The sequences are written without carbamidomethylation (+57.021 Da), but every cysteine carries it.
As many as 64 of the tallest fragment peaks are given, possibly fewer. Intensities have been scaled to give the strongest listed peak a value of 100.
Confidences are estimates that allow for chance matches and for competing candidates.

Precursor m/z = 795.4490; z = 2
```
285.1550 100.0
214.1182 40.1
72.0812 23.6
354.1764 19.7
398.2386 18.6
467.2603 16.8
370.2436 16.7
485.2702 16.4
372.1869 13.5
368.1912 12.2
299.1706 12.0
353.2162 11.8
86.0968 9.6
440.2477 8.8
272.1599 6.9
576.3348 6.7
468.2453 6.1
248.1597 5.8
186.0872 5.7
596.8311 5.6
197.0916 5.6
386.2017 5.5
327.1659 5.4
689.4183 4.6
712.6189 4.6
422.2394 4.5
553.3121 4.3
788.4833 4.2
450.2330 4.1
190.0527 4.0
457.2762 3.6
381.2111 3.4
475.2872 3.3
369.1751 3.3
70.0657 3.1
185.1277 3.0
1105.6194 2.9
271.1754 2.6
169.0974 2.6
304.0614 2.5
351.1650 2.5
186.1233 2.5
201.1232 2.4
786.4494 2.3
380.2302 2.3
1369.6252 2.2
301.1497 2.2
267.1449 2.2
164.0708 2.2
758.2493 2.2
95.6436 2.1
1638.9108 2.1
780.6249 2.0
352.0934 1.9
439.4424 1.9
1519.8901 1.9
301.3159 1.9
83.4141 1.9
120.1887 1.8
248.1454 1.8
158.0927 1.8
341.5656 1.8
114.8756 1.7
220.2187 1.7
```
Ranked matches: {"VNALSPGYVLTNLTK": 0.99}
Error: +0.6 ppm | Explained intensity: 72% | Backbone bonds with an ion: 9 of 14 | Protein: D-arabinitol 2-dehydrogenase (CNAG_02925, J9VH84) | Protein positions: 283-297 | Measured neutral mass: 1588.883 Da | Residues the ladder does not order: V1-N2, P6-Y8, N12-L13, T14-K15
Assigned peaks:
| m/z | ion |
|---|---|
| 70.0657 | immonium P |
| 72.0812 | immonium V |
| 86.0968 | immonium L/I |
| 158.0927 | int(NA-28) |
| 185.1277 | int(AL) |
| 186.0872 | int(NA) |
| 186.1233 | a2 |
| 197.0916 | b2-17 |
| 201.1232 | int(LS) |
| 214.1182 | b2 |
| 248.1597 | y2 |
| 267.1449 | b3-18 |
| 272.1599 | int(ALS) |
| 285.1550 | b3 |
| 299.1706 | int(NAL) |
| 370.2436 | a4 |
| 380.2302 | b4-18 |
| 381.2111 | b4-17 |
| 386.2017 | int(NALS) |
| 398.2386 | b4 |
| 457.2762 | y4-18 |
| 467.2603 | b5-18 |
| 468.2453 | b5-17 |
| 475.2872 | y4 |
| 485.2702 | b5 |
| 553.3121 | y10^2 |
| 576.3348 | y5 |
| 596.8311 | y11^2 |
| 689.4183 | y6 |
| 788.4833 | y7 |
| 1105.6194 | y10 |

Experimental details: Sample source (organism): Cryptococcus neoformans VNI. Conditions of this sample: strain: clinical isolate 2807 (VNI); material: cytoplasmic protein extract of yeast cells; medium: minimal medium. Enzyme: trypsin. Data acquired on Q Exactive HF.